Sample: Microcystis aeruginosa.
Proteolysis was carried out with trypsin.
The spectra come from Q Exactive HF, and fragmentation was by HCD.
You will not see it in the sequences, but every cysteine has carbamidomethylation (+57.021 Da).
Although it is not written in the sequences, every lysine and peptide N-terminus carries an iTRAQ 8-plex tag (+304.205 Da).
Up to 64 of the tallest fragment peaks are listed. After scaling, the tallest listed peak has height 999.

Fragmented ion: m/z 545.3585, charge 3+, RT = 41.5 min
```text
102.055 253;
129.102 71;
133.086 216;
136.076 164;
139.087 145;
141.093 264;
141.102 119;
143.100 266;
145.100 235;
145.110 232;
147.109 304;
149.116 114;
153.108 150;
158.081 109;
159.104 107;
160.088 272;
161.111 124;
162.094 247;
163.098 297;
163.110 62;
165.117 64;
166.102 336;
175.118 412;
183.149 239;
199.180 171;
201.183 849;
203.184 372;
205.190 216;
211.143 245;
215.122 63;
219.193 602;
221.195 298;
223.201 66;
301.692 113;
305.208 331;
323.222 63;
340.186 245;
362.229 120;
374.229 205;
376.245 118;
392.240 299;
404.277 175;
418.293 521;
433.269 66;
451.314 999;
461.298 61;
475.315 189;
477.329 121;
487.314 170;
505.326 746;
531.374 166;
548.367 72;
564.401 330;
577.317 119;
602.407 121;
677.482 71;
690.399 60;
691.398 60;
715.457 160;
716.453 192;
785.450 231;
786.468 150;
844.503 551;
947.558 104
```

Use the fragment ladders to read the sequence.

The 3+ precursor ion, m/z 545.3585, has neutral mass 1633.054 Da.

Series: y; read from: C-terminus; start: water plus a proton (19.018):
y1 451.314: +432.296 = K(+304.21)
y2 564.401: +113.087 = L/I
y3 677.482: +113.081 = L/I
From the last y ion to the intact peptide (MH+): 956.58 = a gap of unknown composition

b series, reading in from the N-terminus, initial value a proton (1.007):
b1 392.240: +391.233 = S with the terminal +304.21
b2 505.326: +113.086 = L/I
b4 715.457: +210.131 = tentatively L/I + P, order unknown
b5 844.503: +129.046 = E

Across the two ladders, b 844.503 to the complement of y 677.482: 113.08 = L/I

These steps get as far as SL<gap 210.131>ELLLK, leaving the gaps open. L = Leu or Ile.

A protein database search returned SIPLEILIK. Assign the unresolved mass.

Gap 210.131 -> PL (210.137)
Total: 1633.064 Da calculated, 1633.054 Da from the precursor.

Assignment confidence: 0.99
Explained peaks:
immonium E 102.055
int. PLE 340.186
b1 392.240
y1 451.314
a2 477.329
b2-H2O 487.314
b2 505.326
y2 564.401
y3 677.482
b4 715.457
b5 844.503